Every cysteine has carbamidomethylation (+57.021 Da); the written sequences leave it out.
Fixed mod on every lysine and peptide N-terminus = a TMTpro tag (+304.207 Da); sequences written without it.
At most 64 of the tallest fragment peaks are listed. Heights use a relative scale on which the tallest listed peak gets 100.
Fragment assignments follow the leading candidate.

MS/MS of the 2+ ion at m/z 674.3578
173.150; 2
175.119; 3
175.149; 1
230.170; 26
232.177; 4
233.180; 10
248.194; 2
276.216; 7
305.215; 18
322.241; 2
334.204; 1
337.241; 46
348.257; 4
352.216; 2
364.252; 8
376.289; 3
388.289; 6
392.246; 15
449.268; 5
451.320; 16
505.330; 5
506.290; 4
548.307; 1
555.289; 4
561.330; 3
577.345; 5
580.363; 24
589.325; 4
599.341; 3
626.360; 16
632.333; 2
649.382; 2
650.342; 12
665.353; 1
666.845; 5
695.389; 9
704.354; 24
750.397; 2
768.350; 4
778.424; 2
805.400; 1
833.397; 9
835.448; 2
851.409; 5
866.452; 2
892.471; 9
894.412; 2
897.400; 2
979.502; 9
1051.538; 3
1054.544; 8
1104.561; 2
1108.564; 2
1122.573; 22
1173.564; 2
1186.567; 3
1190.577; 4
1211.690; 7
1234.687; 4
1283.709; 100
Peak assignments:
305.22 intact tag
364.25 a1
392.25 b1
449.27 b2
451.32 y1
506.29 b3
580.36 y2
589.33 b4-CH4SO
665.35 parent-H2O++
695.39 y3
704.35 b5-CH4SO
768.35 b5
778.42 y4-CH4SO
833.40 b6-CH4SO
835.45 y5-CH4SO
892.47 y6-CH4SO
897.40 b6
Best hit: SGGM[Oxidation]DEK (confident, 99%)
Molecular formula: C43[13C]14H96N10[15N]4O20S
Mass error: +1.0 ppm
Bonds covered: 6 of 6
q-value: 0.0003
Organism: Homo sapiens
Order not fixed by the main ion series: none

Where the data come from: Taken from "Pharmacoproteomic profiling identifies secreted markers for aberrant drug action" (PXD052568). Material from Homo sapiens was analysed. Sample conditions: strain: HepaRG. Digestion was done with trypsin.